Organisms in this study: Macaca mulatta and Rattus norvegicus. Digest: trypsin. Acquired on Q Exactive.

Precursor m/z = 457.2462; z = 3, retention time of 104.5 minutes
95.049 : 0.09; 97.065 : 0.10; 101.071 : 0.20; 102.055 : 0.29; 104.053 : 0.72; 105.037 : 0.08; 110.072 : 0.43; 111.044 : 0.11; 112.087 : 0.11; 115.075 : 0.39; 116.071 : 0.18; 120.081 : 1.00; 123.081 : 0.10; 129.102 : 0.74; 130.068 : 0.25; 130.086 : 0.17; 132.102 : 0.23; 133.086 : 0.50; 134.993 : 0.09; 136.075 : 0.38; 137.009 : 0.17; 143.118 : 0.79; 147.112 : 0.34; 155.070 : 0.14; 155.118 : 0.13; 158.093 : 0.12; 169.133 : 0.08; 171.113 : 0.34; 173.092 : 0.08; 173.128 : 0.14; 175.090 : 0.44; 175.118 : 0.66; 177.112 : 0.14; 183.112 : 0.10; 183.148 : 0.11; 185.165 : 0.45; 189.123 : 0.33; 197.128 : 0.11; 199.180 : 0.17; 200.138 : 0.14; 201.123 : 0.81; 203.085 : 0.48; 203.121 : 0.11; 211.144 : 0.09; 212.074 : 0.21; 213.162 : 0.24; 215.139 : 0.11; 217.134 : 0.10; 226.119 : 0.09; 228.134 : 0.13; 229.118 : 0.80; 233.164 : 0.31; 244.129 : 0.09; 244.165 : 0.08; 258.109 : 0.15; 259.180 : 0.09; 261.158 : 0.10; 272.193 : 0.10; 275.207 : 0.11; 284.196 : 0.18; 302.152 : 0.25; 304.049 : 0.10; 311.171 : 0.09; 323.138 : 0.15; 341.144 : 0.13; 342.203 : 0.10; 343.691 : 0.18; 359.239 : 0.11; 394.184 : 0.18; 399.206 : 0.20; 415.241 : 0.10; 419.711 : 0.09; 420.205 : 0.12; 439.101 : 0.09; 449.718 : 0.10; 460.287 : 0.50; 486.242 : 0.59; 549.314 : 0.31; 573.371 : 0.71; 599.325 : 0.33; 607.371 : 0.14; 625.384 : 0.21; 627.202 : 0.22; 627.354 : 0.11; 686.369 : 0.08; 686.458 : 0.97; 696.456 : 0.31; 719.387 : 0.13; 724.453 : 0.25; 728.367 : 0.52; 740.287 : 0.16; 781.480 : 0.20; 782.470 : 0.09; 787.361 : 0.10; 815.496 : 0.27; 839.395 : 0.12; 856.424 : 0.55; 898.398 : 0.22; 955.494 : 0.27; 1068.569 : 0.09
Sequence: MAVLVQELSSHR
Confidence: 99%
Could also be: nothing close
Modified residues: none; Calculated mass: 1368.7184 Da; Precursor mass error: -1.2 ppm; Cleavages seen: 9 of 11; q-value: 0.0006; Residues whose order the peaks leave open: M1-A2, S10-H11
Annotation: 101.071: imm(Q), 102.055: imm(E), 104.053: imm(M), 110.072: imm(H), 112.087: imm(R-NH3), 158.093: y1-NH3, 175.090: a2, 175.118: y1, 203.085: b2, 284.196: internal AVL, 302.152: b3, 399.206: y3, 415.241: b4, 419.711: y7-H2O²⁺, 420.205: y7-NH3²⁺, 486.242: y4, 599.325: y5, 728.367: y6, 839.395: y7-NH3, 856.424: y7, 955.494: y8, 1068.569: y9
Apparently also in the isolation window: VEILTALR (2+), giving 229.118: b2, 342.203: b3, 359.239: y3, 460.287: y4, 573.371: y5, 686.458: y6, 815.496: y7